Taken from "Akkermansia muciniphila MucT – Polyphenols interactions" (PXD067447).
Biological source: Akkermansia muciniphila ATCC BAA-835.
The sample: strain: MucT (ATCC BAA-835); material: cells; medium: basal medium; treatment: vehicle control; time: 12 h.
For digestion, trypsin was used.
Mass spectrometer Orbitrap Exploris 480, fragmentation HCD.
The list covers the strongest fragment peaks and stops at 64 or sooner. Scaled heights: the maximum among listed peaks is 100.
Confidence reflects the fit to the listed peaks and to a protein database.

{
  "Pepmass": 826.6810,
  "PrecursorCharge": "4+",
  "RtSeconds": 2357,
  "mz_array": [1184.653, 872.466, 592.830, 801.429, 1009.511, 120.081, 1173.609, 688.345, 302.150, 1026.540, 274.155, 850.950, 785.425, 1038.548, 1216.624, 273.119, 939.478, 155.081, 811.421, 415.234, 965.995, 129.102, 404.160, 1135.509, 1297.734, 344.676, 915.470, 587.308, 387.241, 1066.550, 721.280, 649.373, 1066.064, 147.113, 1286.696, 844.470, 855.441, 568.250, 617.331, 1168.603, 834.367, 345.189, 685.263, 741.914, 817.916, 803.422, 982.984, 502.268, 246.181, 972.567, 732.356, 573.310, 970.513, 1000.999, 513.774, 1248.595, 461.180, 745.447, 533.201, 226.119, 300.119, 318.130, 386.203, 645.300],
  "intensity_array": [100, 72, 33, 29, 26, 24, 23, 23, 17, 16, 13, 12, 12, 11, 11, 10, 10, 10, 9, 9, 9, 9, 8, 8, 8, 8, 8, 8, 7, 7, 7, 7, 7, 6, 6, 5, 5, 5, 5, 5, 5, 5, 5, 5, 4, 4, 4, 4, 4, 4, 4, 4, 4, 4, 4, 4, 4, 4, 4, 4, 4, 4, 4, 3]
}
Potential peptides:
1. KVTC(pam)NAIAPGFISTEMSNAIPDNLKEEIVK (70%)
Annotation: [(147.113, "y1"), (246.181, "y2"), (745.447, "y6"), (972.567, "y8"), (1184.653, "y10"), (592.830, "y10²⁺"), (1297.734, "y11"), (649.373, "y11²⁺"), (741.914, "y13²⁺"), (785.425, "y14²⁺"), (850.950, "y15²⁺"), (915.470, "y16²⁺"), (965.995, "y17²⁺"), (1009.511, "y18²⁺"), (1216.624, "y22²⁺"), (811.421, "y22³⁺"), (688.345, "b6"), (344.676, "b6²⁺"), (801.429, "b7"), (872.466, "b8"), (1026.540, "b10"), (513.774, "b10²⁺"), (1173.609, "b11"), (587.308, "b11²⁺"), (1286.696, "b12"), (939.478, "b26³⁺"), (129.102, "y1-H2O"), (1000.999, "y18-NH3²⁺"), (855.441, "b8-NH3"), (844.470, "a8"), (155.081, "int PG"), (226.119, "int APG"), (273.119, "int SNA"), (300.119, "int STE-H2O"), (302.150, "int PGF"), (318.130, "int STE"), (386.203, "int SNAI"), (404.160, "int MSNA"), (415.234, "int PGFI"), (461.180, "int TC(pam)NA"), (502.268, "int PGFIS"), (120.081, "imm(F)")]